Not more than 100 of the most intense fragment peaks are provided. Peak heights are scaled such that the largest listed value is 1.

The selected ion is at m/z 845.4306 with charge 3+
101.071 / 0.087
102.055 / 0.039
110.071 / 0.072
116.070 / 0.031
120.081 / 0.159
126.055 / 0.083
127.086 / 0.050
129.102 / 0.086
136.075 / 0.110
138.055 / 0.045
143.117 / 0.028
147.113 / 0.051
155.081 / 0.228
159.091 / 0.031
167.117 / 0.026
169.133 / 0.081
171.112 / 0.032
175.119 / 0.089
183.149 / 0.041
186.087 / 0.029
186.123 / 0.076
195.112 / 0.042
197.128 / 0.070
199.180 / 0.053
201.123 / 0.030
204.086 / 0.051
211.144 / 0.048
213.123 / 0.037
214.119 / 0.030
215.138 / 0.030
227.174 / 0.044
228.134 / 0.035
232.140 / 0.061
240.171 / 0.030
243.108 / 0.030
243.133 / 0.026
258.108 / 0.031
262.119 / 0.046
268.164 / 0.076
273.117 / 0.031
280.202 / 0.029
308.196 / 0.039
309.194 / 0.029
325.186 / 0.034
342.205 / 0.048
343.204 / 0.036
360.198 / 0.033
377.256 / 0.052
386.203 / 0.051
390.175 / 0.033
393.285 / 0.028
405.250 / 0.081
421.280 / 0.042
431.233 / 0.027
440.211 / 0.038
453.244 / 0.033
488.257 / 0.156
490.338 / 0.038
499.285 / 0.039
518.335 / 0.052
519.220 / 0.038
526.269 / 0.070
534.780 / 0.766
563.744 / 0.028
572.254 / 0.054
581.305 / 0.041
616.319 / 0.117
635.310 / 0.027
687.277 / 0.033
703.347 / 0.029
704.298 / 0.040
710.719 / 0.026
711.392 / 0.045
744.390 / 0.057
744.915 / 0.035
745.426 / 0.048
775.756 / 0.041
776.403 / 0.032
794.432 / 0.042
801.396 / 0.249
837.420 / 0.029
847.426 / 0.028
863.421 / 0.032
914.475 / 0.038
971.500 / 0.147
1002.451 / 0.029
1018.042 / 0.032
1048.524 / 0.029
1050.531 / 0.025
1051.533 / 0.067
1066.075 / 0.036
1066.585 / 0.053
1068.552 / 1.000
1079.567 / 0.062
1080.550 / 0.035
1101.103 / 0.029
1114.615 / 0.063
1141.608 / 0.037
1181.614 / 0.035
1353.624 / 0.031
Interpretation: FNQEGQSTGPPPLIPGLGQQGAQGR
Estimated probability: 99%
Modified residues: none
Calculated monoisotopic mass: 2533.2673 Da
Precursor error: +1.0 ppm
Bonds covered: 15 of 24
Protein: pre-mRNA 3' end processing protein WDR33 (WDR33, Q9C0J8)
Residues whose order the peaks leave open: F1-N2, G5-Q6, S7-P10, P11-I14, G18-Q19
Matched peaks: [(1068.552, "y11+"), (534.780, "y11++"), (801.396, "y8+"), (155.081, "int GP"), (120.081, "immonium F"), (488.257, "y5+"), (971.500, "y10+"), (616.319, "y6+"), (175.119, "y1+"), (101.071, "immonium Q"), (405.250, "int PPPL"), (268.164, "int IPG"), (526.269, "y11-NH3++"), (1051.533, "y11-NH3+"), (232.140, "y2+"), (199.180, "int LI-CO"), (518.335, "int PPPLI"), (127.086, "int GP-CO"), (211.144, "int PL"), (262.119, "b2+"), (227.174, "int LI"), (195.112, "int PP"), (421.280, "int PPLI"), (183.149, "int PL-CO"), (581.305, "int PGLGQQ"), (704.298, "b6+"), (102.055, "immonium E"), (308.196, "int PPL"), (519.220, "b4+"), (914.475, "y9+"), (744.915, "y15++"), (228.134, "int GLG"), (325.186, "int PGLG"), (453.244, "int PGLGQ"), (360.198, "y3+"), (390.175, "b3+"), (687.277, "b6-NH3+"), (171.112, "int GL"), (258.108, "int QE"), (273.117, "int GQS"), (243.108, "int NQ"), (186.087, "int GQ"), (143.117, "int GL-CO"), (431.233, "y4+"), (167.117, "int PP-CO")]

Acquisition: The sample derives from Homo sapiens. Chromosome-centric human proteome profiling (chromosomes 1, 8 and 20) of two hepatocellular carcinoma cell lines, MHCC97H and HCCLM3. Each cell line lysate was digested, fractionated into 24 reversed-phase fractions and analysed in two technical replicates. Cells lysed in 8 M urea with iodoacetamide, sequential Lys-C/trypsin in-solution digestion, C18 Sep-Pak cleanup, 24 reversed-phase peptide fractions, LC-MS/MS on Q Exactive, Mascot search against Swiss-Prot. Experimental condition: run type: fraction series; strain: MHCC97H; material: cells; health: hepatocellular carcinoma; method: Q Exactive, data-dependent LC-MS/MS. Fragmentation was done with HCD.